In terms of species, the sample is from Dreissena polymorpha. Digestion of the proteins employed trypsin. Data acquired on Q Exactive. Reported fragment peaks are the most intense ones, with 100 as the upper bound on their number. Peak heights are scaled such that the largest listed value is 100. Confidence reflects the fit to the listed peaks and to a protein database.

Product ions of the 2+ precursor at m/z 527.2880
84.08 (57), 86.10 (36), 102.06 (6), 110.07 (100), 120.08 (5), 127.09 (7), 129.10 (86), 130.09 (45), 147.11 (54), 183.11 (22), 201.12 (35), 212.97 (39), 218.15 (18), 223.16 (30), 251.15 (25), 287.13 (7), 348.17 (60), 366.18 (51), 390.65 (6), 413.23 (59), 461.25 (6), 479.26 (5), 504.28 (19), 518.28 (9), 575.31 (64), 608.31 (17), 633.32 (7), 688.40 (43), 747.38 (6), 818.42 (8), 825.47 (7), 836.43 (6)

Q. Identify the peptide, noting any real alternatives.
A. EVHIATNAAK
Assignment confidence: firm, 99%

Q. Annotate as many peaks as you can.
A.
| m/z | ion |
|---|---|
| 147.11 | y1 |
| 218.15 | y2 |
| 504.28 | y5 |
| 575.31 | y6 |
| 688.40 | y7 |
| 413.23 | y8(2+) |
| 366.18 | b3 |
| 479.26 | b4 |
| 836.43 | b8 |
| 129.10 | y1-H2O |
| 130.09 | y1-NH3 |
| 348.17 | b3-H2O |
| 461.25 | b4-H2O |
| 747.38 | b7-H2O |
| 818.42 | b8-H2O |
| 102.06 | a1 |
| 201.12 | a2 |
| 518.28 | precursor-H2O(2+) |
| 223.16 | internal HI-CO |
| 251.15 | internal HI |
| 287.13 | internal ATN |
| 84.08 | imm(K-NH3) |
| 86.10 | imm(L/I) |
| 110.07 | imm(H) |